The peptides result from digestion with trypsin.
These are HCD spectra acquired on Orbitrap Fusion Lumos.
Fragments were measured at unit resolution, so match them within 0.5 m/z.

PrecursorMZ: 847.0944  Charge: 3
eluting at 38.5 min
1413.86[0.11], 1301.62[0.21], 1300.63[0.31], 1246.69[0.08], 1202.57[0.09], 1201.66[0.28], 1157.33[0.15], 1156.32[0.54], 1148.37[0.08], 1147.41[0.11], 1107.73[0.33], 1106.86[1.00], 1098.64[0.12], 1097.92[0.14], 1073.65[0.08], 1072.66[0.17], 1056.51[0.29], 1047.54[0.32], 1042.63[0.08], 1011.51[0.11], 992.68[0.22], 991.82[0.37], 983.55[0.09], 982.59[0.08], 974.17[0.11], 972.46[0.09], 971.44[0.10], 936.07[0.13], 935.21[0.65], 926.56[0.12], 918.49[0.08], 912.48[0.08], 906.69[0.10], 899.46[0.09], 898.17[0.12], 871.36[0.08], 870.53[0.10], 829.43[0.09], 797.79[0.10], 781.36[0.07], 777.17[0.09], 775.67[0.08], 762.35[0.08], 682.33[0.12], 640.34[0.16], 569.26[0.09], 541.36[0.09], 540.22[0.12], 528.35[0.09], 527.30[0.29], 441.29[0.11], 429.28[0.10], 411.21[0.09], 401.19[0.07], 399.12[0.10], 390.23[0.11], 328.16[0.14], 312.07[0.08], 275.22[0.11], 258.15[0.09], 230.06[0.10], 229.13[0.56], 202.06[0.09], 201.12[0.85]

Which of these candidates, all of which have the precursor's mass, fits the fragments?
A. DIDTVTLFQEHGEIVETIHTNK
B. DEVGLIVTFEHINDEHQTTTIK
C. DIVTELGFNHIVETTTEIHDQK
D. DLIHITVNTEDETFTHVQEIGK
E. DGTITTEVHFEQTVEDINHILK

It's C: DIVTELGFNHIVETTTEIHDQK. The b and y ions that match come to 4 for A, 5 for B, 20 for C, 7 for D and 0 for E.

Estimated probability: 99%
Matched peaks:
a2 201.12
b2 229.13
y2-NH3 258.15
y2 275.22
b3 328.16
y3 390.23
a4 401.19
b4-H2O 411.21
b4 429.28
y4 527.30
y4+i 528.35
b5-H2O 540.22
y5 640.34
y7 870.53
y15^2 906.69
y16^2 935.21
y8 971.44
y17-H2O^2 982.59
y17^2 991.82
y18^2 1056.51
y9 1072.66
y9+i 1073.65
y19^2 1106.86
y20^2 1156.32
y10 1201.66
y10+i 1202.57
y11 1300.63
y11+i 1301.62
y12 1413.86